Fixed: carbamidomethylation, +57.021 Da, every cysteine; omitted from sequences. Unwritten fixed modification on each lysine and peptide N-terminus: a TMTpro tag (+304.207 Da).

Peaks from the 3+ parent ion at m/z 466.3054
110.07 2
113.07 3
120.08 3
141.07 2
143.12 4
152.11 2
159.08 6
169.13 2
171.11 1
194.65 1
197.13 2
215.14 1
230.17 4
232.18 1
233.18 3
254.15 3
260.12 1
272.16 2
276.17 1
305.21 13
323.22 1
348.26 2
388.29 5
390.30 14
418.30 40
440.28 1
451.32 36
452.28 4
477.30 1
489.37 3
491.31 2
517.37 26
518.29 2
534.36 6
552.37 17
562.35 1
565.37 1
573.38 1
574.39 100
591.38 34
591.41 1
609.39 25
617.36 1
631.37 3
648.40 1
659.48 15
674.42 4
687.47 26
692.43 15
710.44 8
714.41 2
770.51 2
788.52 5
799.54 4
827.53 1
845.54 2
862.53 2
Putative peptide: LVGLTGTK
ID confidence: 0.99
Modified residues: only the fixed ones
Precursor mass error: -0.2 ppm
Intensity explained: 87%
Bond coverage: 7 of 7
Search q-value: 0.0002
Organism: Rattus norvegicus
Precursor neutral mass: 1395.894 Da
Peak labels: y1+ +K at 451.32, y2+ +T at 552.37, y3+ +G at 609.39, y4+ +T at 710.44, b1+ +L at 418.30, b2+ +V at 517.37, b3+ +G at 574.39, b4+ +L at 687.47, b5+ +T at 788.52, b6+ +G at 845.54, y2-H2O+ at 534.36, y3-H2O+ at 591.38, y4-H2O+ at 692.43, y6-H2O+ at 862.53, b5-H2O+ at 770.51, b6-H2O+ at 827.53, a1+ at 390.30, a2+ at 489.37, a4+ at 659.48, internal-TG-H2O at 141.07, internal-GL-CO at 143.12, internal-TG at 159.08, internal-GL at 171.11, internal-LT-H2O at 197.13, internal-LT at 215.14, internal-GLT-H2O at 254.15, internal-TGT at 260.12, internal-GLT at 272.16, whole tag at 305.21

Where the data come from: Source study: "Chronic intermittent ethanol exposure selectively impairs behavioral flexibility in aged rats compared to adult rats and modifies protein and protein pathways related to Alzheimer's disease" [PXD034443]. The biological material was derived from Rattus norvegicus. Recorded for this sample: material: hippocampus; time: aged (70 weeks old at start); tmt mix: ethanol gavage and water gavage rats; fraction: 21. Digested with trypsin. Spectra from Q Exactive HF.